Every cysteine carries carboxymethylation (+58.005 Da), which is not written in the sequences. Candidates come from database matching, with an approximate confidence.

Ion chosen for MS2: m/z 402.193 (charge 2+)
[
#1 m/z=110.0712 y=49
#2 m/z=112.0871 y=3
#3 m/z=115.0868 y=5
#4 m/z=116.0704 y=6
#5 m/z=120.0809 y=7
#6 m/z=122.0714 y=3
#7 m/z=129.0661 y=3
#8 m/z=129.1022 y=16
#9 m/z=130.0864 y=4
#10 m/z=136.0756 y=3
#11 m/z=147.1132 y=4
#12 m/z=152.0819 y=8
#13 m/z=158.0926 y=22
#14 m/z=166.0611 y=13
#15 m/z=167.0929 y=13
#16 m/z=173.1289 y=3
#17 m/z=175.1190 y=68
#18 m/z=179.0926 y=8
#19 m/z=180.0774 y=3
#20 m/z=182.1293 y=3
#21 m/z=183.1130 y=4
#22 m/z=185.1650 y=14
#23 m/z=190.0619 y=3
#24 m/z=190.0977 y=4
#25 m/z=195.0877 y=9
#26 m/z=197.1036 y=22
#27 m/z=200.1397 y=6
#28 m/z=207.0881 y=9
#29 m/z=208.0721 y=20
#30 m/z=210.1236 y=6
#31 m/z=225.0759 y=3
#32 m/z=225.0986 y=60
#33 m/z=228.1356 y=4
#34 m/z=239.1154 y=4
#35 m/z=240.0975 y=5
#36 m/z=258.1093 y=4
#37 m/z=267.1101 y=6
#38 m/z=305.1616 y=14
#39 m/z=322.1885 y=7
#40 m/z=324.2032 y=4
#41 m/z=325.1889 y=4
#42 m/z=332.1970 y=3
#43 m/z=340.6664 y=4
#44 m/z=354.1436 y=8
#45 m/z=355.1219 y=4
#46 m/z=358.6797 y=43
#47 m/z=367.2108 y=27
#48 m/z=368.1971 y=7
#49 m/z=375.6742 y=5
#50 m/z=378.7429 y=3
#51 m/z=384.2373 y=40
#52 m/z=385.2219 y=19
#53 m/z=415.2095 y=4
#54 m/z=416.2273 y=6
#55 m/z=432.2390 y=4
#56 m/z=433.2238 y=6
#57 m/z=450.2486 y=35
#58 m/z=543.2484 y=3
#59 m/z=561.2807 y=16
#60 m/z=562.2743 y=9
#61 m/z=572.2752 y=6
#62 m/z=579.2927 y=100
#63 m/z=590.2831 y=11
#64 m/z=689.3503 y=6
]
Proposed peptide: unidentified

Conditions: The sample analysed here came from Homo sapiens. Sample conditions: material: immortalized podocytes, streptavidin pulldown; treatment: BioID bait Rac1; genotype: nucleotide-free mutant. Proteolysis was carried out with trypsin. MS used: Orbitrap Fusion.